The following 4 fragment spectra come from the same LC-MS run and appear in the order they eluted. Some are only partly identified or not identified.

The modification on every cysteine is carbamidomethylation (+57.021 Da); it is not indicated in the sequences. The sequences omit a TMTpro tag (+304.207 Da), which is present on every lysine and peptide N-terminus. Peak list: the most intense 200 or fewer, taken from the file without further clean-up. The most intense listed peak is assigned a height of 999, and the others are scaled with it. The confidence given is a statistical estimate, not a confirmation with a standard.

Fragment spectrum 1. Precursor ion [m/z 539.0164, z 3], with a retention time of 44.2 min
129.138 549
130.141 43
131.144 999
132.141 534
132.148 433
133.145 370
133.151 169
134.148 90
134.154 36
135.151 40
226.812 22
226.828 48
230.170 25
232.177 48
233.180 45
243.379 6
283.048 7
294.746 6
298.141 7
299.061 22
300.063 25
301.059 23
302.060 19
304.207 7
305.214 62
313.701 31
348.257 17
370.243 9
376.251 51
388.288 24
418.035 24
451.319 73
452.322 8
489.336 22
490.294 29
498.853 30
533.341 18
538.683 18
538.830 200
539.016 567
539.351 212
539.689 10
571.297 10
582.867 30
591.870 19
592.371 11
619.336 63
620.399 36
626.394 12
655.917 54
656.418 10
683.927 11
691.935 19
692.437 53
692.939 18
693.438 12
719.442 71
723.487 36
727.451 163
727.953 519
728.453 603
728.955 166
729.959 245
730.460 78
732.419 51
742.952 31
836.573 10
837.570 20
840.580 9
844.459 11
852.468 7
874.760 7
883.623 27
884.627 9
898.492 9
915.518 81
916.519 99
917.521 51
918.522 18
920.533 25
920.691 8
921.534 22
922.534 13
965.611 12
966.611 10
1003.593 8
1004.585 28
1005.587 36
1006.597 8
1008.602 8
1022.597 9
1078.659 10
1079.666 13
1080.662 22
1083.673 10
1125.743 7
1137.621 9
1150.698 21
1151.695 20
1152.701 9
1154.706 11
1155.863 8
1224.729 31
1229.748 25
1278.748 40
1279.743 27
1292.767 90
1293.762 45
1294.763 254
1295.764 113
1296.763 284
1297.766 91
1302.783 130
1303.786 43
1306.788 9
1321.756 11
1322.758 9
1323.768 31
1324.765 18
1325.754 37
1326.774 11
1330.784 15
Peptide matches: {"ALEGGKK": "80%"}
Annotated peaks: 451.319 y(1), 883.623 y(2), 620.399 y(6)^2+, 376.251 b(1), 489.336 b(2), 732.419 b(5), 582.867 b(6)^2+, 348.257 a(1), 533.341 precursor-17^3+, 539.016 precursor^3+, 305.214 tag ion, 129.138 reporter, 130.141 reporter, 131.144 reporter, 132.141 reporter, 132.148 reporter, 133.145 reporter, 133.151 reporter, 134.148 reporter, 134.154 reporter, 135.151 reporter, 452.322 y(1) M+1, 539.351 precursor^3+ M+1, 539.689 precursor^3+ M+2, 884.627 y(2) M+1

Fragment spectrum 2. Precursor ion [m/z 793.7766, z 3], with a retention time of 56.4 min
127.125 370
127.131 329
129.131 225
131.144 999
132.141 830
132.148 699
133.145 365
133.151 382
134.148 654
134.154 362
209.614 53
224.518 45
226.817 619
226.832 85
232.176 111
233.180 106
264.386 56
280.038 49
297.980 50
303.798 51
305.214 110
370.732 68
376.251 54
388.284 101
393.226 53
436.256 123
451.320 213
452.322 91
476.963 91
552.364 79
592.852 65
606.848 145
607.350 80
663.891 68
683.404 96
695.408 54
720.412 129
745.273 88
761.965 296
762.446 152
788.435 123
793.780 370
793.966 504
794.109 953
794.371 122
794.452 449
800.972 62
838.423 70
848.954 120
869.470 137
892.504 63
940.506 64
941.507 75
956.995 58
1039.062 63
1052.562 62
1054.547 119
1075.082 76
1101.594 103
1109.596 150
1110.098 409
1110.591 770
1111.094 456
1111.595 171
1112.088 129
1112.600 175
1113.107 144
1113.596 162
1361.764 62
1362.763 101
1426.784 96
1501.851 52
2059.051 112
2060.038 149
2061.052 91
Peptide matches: {"MTENKINAGEMTK": "99%"}
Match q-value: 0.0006
Annotated peaks: 451.320 y(1), 552.364 y(2), 683.404 y(3), 869.470 y(5), 940.506 y(6), 1054.547 y(7), 436.256 b(1), 606.848 b(5)^2+, 720.412 b(7)^2+, 848.954 b(10)^2+, 793.780 precursor^3+, 305.214 tag ion, 127.125 reporter, 127.131 reporter, 129.131 reporter, 131.144 reporter, 132.141 reporter, 132.148 reporter, 133.145 reporter, 133.151 reporter, 134.148 reporter, 134.154 reporter, 452.322 y(1) M+1, 607.350 b(5)^2+ M+1, 794.109 precursor^3+ M+1, 941.507 y(6) M+1

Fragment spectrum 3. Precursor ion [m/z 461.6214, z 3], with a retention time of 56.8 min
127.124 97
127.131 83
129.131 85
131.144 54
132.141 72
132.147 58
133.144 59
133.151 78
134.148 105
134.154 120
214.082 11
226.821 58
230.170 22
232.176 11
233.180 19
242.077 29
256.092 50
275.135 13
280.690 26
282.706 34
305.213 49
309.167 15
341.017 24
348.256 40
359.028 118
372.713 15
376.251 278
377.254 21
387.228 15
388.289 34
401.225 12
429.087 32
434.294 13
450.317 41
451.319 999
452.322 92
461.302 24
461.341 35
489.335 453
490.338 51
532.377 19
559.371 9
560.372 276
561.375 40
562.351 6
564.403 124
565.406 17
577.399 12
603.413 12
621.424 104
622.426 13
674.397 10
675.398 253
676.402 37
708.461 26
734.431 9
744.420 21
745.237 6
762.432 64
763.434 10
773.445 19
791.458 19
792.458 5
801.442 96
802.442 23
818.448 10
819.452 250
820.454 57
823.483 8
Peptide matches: {"ALADSGLK": "99%"}
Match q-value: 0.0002
Annotated peaks: 451.319 y(1), 564.403 y(2), 282.706 y(2)^2+, 621.424 y(3), 708.461 y(4), 823.483 y(5), 376.251 b(1), 489.335 b(2), 560.372 b(3), 675.398 b(4), 762.432 b(5), 819.452 b(6), 434.294 y(1)-17, 603.413 y(3)-18, 744.420 b(5)-18, 801.442 b(6)-18, 348.256 a(1), 532.377 a(3), 734.431 a(5), 791.458 a(6), 305.213 tag ion, 127.124 reporter, 127.131 reporter, 129.131 reporter, 131.144 reporter, 132.141 reporter, 132.147 reporter, 133.144 reporter, 133.151 reporter, 134.148 reporter, 134.154 reporter, 377.254 b(1) M+1, 452.322 y(1) M+1, 490.338 b(2) M+1, 561.375 b(3) M+1, 565.406 y(2) M+1, 622.426 y(3) M+1, 676.402 b(4) M+1, 763.434 b(5) M+1, 792.458 a(6) M+1, 802.442 b(6)-18 M+1, 820.454 b(6) M+1

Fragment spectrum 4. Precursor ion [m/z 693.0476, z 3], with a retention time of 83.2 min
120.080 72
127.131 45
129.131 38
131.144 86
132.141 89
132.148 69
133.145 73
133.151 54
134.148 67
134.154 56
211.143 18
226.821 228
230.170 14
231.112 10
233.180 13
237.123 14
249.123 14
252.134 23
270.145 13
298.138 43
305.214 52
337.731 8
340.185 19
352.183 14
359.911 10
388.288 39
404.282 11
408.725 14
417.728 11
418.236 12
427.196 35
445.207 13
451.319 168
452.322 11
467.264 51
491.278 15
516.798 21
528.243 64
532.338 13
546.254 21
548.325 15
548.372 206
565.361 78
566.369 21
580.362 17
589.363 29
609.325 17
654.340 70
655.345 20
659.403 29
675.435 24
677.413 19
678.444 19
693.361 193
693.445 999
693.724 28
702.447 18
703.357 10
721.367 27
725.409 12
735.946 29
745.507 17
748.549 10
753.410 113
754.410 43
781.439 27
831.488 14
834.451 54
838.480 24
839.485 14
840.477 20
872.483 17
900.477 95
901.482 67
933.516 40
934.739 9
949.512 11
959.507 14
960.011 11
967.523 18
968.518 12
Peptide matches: {"GEYVFPIECLNK": "99%"}
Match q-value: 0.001
Annotated peaks: 451.319 y(1), 565.361 y(2), 678.444 y(3), 838.480 y(4), 967.523 y(5), 491.278 b(2), 654.340 b(3), 753.410 b(4), 900.477 b(5), 949.512 y(5)-18, 725.409 a(4), 872.483 a(5), 340.185 PIE internal, 120.080 imm. F, 305.214 tag ion, 127.131 reporter, 129.131 reporter, 131.144 reporter, 132.141 reporter, 132.148 reporter, 133.145 reporter, 133.151 reporter, 134.148 reporter, 134.154 reporter, 452.322 y(1) M+1, 566.369 y(2) M+1, 655.345 b(3) M+1, 754.410 b(4) M+1, 839.485 y(4) M+1, 901.482 b(5) M+1, 968.518 y(5) M+1

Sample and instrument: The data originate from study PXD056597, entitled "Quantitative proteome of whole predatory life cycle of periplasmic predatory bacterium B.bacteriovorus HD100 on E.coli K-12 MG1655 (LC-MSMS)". This one is from Bdellovibrio bacteriovorus HD100. The study measures the proteome of the predatory bacterium Bdellovibrio bacteriovorus HD100 across its whole predatory life cycle on Escherichia coli K-12 MG1655 prey, sampling from 15 min to 7 h after mixing, plus attack-phase predator and prey-only controls. Each biological replicate (five in total) was TMTpro 18-plex labelled with a pooled reference, then fractionated at high pH before LC-MS/MS. Digest: trypsin. Recorded on Orbitrap Fusion Lumos.